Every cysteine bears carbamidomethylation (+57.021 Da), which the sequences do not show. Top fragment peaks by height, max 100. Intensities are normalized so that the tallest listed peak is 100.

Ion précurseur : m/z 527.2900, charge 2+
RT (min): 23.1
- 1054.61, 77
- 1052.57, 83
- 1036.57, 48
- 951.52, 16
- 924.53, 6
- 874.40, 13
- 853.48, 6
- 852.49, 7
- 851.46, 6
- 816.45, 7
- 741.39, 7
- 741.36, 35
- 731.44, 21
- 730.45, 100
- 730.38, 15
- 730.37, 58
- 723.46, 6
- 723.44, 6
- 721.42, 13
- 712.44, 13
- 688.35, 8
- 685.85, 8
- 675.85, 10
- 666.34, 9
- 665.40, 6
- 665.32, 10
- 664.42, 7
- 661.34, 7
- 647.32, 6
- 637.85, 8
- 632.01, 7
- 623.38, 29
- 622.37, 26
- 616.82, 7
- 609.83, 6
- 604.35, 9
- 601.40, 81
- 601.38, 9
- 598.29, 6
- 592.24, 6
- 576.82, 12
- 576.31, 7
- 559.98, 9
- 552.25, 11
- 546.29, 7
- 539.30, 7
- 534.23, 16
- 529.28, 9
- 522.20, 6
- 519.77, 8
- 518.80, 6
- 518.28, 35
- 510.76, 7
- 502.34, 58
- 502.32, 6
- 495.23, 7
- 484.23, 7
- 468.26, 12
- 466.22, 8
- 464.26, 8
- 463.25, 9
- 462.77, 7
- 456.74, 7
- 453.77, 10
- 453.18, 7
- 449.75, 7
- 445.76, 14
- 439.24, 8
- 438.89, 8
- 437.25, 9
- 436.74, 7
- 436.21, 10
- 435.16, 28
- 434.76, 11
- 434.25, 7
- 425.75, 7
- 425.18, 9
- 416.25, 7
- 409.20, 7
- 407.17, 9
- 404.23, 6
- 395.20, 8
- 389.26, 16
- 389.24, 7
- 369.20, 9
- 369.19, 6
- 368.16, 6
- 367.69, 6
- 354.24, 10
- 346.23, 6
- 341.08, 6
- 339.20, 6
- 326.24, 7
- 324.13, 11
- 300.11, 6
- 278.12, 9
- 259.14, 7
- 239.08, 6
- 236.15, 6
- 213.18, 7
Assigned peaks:
ion	m/z
y3+	389.26
y4+	502.34
y5+	601.40
y6+	730.45
y7++	434.25
y8+	924.53
y8++	462.77
b3+	324.13
b4+	453.18
b5+	552.25
b6+	665.32
y2-NH3+	259.14
y6-H2O+	712.44
y7-NH3++	425.75
y8-H2O++	453.77
b4-H2O+	435.16
b5-H2O+	534.23
b6-H2O+	647.32
a4+	425.18
p-H2O++	518.28
internal-VIL	326.24
Sequences that fit:
#1 EGHEVILTR (very high, 99%)
Modifications: none; Molecular formula: C45H76N14O15; Precursor error: +3.8 ppm; Explained intensity: 32%; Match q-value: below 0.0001; Organism: Chryseobacterium nematophagum; Precursor neutral mass: 1052.565 Da

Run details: Sample: Chryseobacterium nematophagum. Sample conditions: material: culture supernatant (secreted proteins); genotype: wild type; time: overnight culture; extract: TCA precipitation. Peptides were generated by digestion with trypsin. The experiment used timsTOF HT as its mass spectrometer.